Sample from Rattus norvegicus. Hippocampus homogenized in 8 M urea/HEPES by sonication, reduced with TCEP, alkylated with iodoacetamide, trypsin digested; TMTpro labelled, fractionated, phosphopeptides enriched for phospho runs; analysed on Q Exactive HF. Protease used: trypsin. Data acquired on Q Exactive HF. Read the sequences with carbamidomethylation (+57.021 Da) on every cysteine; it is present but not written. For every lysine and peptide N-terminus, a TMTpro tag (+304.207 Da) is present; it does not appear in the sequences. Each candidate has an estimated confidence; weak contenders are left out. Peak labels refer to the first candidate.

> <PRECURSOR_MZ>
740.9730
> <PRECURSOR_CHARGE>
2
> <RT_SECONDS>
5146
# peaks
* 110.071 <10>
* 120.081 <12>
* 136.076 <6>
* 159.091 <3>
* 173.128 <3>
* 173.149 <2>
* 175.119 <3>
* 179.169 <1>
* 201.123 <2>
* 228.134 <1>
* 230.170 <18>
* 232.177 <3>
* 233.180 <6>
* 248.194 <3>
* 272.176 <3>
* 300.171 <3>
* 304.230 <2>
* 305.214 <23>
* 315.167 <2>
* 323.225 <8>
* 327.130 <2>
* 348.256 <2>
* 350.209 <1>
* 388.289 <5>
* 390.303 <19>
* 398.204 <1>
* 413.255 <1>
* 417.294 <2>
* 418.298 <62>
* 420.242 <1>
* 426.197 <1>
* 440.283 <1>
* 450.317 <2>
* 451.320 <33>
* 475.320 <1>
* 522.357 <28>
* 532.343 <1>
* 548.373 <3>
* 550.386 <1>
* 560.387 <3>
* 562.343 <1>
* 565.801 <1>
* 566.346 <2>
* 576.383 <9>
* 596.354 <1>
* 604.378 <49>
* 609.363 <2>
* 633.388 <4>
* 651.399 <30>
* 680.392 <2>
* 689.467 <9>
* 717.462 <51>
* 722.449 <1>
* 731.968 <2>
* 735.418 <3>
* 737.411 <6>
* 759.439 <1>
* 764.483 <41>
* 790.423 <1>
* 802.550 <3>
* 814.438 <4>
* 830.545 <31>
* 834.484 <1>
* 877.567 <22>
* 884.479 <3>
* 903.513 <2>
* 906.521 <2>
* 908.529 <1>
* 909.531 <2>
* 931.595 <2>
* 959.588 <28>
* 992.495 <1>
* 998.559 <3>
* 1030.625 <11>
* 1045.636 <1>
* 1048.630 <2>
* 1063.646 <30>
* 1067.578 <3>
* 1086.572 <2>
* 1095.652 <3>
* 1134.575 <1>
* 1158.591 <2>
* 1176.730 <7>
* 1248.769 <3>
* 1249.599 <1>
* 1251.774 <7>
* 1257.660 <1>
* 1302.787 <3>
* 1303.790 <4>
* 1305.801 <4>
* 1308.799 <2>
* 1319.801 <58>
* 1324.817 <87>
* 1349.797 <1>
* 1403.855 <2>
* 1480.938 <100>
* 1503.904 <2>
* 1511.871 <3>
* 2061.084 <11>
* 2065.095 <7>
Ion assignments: 159.091 W immonium | 272.176 internal WI-CO | 300.171 internal WI | 305.214 intact tag | 390.303 a1 | 413.255 internal WII | 418.298 b1 | 451.320 y1 | 522.357 y2 | 576.383 a2 | 604.378 b2 | 633.388 y3-H2O | 651.399 y3 | 689.467 a3 | 717.462 b3 | 731.968 prec-H2O 2+ | 764.483 y4 | 802.550 a4 | 830.545 b4 | 877.567 y5 | 931.595 a5 | 959.588 b5 | 1030.625 b6 | 1045.636 y6-H2O | 1063.646 y6 | 1480.938 prec
First choice: LWIIEAK
ID confidence: 99%
Modified residues: only the fixed ones
Calculated monoisotopic mass: 1479.9310 Da
Explained intensity: 62%
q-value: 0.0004
Neutral mass: 1479.931 Da
Order not fixed by the main ion series: none